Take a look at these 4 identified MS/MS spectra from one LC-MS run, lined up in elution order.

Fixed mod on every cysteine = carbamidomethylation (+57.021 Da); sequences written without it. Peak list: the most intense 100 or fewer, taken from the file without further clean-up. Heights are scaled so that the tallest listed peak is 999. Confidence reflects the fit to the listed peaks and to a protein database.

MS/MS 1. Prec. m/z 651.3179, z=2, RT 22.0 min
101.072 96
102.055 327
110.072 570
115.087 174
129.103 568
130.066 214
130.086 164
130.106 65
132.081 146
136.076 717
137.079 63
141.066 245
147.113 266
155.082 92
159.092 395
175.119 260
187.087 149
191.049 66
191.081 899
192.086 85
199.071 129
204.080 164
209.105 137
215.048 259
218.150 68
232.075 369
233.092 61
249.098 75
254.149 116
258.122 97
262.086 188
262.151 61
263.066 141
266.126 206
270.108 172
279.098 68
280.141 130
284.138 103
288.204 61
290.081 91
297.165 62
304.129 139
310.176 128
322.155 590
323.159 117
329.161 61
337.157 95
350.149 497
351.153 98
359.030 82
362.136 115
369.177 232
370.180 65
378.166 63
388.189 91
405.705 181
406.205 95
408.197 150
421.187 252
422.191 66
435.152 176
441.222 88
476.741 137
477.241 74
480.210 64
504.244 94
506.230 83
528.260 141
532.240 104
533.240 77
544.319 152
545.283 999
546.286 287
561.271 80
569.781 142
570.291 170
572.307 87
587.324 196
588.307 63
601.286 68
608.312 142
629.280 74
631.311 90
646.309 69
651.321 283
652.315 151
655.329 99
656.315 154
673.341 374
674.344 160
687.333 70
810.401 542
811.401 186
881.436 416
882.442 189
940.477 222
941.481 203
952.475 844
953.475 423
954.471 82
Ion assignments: 175.119 (y1 +R), 262.151 (y2 +S), 545.283 (y4 +PW), 673.341 (y5 +Q), 810.401 (y6 +H), 405.705 (y6^2+), 881.436 (y7 +A), 441.222 (y7^2+), 952.475 (y8 +A), 476.741 (y8^2+), 569.781 (y9^2+ +W), 350.149 (b2 +YW), 421.187 (b3 +A), 629.280 (b5 +AH), 528.260 (y4-NH3), 655.329 (y5-H2O), 656.315 (y5-NH3), 561.271 (y9-NH3^2+), 322.155 (a2), 601.286 (a5), 209.105 (int(AH)), 258.122 (int(WA)), 266.126 (int(HQ)), 280.141 (int(AAH)), 284.138 (int(PW)), 329.161 (int(WAA)), 408.197 (int(AAHQ)), 101.072 (imm(Q)), 110.072 (imm(H)), 136.076 (imm(Y)), 159.092 (imm(W)), 137.079 (imm(Y) 13C), 323.159 (a2 13C), 351.153 (b2 13C), 406.205 (y6^2+ 13C), 422.191 (b3 13C), 477.241 (y8^2+ 13C), 546.286 (y4 13C), 674.344 (y5 13C), 811.401 (y6 13C), 882.442 (y7 13C), 953.475 (y8 13C), 954.471 (y8 13C2)
Rank 1: YWAAHQPWSR
Conf.: highly likely, 90%
Intensity explained: 54%; Backbone bonds with an ion: 8 of 9

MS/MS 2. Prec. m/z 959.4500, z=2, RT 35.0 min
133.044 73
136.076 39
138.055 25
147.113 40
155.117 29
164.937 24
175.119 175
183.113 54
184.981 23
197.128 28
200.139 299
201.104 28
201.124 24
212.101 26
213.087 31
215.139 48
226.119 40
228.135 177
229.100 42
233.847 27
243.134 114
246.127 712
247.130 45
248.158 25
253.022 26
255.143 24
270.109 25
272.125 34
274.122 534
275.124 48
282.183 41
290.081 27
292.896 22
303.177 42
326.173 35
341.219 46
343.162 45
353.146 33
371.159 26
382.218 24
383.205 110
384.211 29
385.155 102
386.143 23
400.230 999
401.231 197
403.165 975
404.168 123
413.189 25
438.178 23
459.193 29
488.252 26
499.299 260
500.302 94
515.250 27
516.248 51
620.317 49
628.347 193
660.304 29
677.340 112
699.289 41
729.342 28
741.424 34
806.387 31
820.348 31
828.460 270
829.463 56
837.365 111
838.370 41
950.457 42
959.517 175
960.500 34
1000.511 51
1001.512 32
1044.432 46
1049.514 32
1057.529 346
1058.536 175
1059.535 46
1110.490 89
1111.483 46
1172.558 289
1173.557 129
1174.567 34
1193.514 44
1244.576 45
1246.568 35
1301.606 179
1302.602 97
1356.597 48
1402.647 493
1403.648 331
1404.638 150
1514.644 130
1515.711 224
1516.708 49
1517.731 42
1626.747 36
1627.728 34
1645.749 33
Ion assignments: 175.119 (y1 +R), 303.177 (y3 +GA), 400.230 (y4 +P), 499.299 (y5 +V), 628.347 (y6 +E), 741.424 (y7 +I), 828.460 (y8 +S), 1000.511 (y10 +GD), 1057.529 (y11 +G), 1172.558 (y12 +D), 1301.606 (y13 +E), 1402.647 (y14 +T), 1515.711 (y15 +I), 274.122 (b2 +CL), 403.165 (b3 +E), 516.248 (b4 +I), 382.218 (y4-H2O), 383.205 (y4-NH3), 1626.747 (y16-H2O), 1627.728 (y16-NH3), 385.155 (b3-H2O), 133.044 (a1), 246.127 (a2), 488.252 (a4), 183.113 (int(SI-H2O)), 197.128 (int(VP)), 201.124 (int(SI)), 215.139 (int(IT)), 226.119 (int(PGA)), 243.134 (int(LE)), 326.173 (int(EVP)), 247.130 (a2 13C), 275.124 (b2 13C), 384.211 (y4-NH3 13C), 401.231 (y4 13C), 404.168 (b3 13C), 500.302 (y5 13C), 829.463 (y8 13C), 1001.512 (y10 13C), 1058.536 (y11 13C), 1059.535 (y11 13C2), 1173.557 (y12 13C), 1174.567 (y12 13C2), 1302.602 (y13 13C), 1403.648 (y14 13C), 1516.708 (y15 13C)
Rank 1: CLEITEDGGDSIEVPGAR
Conf.: almost certain, 99%
Intensity explained: 74%; Backbone bonds with an ion: 14 of 17

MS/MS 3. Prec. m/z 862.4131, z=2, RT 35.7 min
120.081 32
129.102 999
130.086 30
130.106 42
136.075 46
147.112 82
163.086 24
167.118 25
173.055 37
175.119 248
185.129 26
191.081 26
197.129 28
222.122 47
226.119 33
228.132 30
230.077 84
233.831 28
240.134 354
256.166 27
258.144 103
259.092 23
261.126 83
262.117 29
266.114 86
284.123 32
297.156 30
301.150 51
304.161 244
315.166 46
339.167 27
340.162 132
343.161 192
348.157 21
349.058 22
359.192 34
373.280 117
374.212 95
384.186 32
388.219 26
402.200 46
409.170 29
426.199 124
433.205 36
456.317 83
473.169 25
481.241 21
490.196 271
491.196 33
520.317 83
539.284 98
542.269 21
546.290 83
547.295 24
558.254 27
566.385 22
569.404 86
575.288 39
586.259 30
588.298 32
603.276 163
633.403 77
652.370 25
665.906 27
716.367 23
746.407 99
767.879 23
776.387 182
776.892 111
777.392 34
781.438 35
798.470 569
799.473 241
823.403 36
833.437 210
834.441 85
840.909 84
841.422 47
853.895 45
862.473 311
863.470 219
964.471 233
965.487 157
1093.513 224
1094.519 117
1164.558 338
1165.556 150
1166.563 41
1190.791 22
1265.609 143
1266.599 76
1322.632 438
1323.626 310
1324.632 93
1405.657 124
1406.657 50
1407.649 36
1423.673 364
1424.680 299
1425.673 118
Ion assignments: 175.119 (y1 +R), 304.161 (y2 +E), 433.205 (y3 +E), 546.290 (y4 +L), 746.407 (y6 +SI), 833.437 (y7 +S), 964.471 (y8 +M), 1093.513 (y9 +E), 1164.558 (y10 +A), 1265.609 (y11 +T), 1322.632 (y12 +G), 1423.673 (y13 +T), 776.387 (y14^2+ +K), 173.055 (b1 +(carb)-Q(deam)), 301.150 (b2 +K), 402.200 (b3 +T), 1405.657 (y13-H2O), 767.879 (y14-NH3^2+), 284.123 (b2-NH3), 384.186 (b3-H2O), 853.895 (precursor-NH3^2+), 388.219 (int(KTGT)), 547.295 (y4 13C), 776.892 (y14^2+ 13C), 777.392 (y14^2+ 13C2), 834.441 (y7 13C), 1094.519 (y9 13C), 1165.556 (y10 13C), 1166.563 (y10 13C2), 1323.626 (y12 13C), 1324.632 (y12 13C2), 1406.657 (y13-H2O 13C), 1407.649 (y13-H2O 13C2), 1424.680 (y13 13C), 1425.673 (y13 13C2)
Rank 1: (carb)-Q(deam)KTGTAEMSSILEER
Conf.: almost certain, 99%
Intensity explained: 43%; Backbone bonds with an ion: 13 of 14

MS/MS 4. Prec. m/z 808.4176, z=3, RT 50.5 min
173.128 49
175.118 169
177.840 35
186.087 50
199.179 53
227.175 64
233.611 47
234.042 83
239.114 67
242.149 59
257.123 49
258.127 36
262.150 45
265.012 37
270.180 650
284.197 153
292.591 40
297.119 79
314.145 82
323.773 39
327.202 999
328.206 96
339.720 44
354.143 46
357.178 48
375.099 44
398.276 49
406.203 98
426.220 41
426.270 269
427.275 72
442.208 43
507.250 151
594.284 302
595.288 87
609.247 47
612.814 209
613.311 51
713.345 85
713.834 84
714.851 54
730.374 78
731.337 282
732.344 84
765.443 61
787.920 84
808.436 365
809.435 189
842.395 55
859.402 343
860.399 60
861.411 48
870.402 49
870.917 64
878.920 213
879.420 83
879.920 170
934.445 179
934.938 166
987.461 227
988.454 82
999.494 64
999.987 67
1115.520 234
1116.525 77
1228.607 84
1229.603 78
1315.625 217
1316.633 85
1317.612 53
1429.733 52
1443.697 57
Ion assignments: 175.118 (y1 +R), 262.150 (y2 +S), 406.203 (y4 +GS), 507.250 (y5 +T), 594.284 (y6 +S), 731.337 (y7 +H), 859.402 (y9 +GA), 987.461 (y10 +Q), 1115.520 (y11 +Q), 1228.607 (y12 +L), 1315.625 (y13 +S), 1443.697 (y14 +Q), 878.920 (y17^2+ +GQQ), 999.494 (y19^2+ +LQ), 270.180 (b2 +(carb)-LL), 327.202 (b3 +G), 426.270 (b4 +V), 713.834 (y14-NH3^2+), 870.402 (y17-NH3^2+), 934.445 (y18-NH3^2+), 398.276 (a4), 186.087 (int(QG)), 242.149 (int(LQ)), 257.123 (int(QQ)), 314.145 (int(QGQ)), 328.206 (b3 13C), 427.275 (b4 13C), 595.288 (y6 13C), 732.344 (y7 13C), 860.399 (y9 13C), 879.420 (y17^2+ 13C), 879.920 (y17^2+ 13C2), 999.987 (y19^2+ 13C), 1116.525 (y11 13C), 1229.603 (y12 13C), 1316.633 (y13 13C)
Rank 1: (carb)-LLGVLQGQQQSLQQGAHSTGSSR
Conf.: almost certain, 99%
Intensity explained: 68%; Backbone bonds with an ion: 16 of 22

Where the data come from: The sample material stems from Homo sapiens. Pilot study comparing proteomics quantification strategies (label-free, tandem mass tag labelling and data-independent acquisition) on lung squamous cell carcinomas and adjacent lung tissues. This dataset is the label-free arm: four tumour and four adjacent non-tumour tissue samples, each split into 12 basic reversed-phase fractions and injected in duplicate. Recorded for this sample: material: lung tissue; clinical group: lung squamous cell carcinoma tumor; method: label-free LC-MS/MS, Q Exactive, basic reversed-phase fractionation; fraction: bRPLC fraction 03. The peptide ions were fragmented by HCD.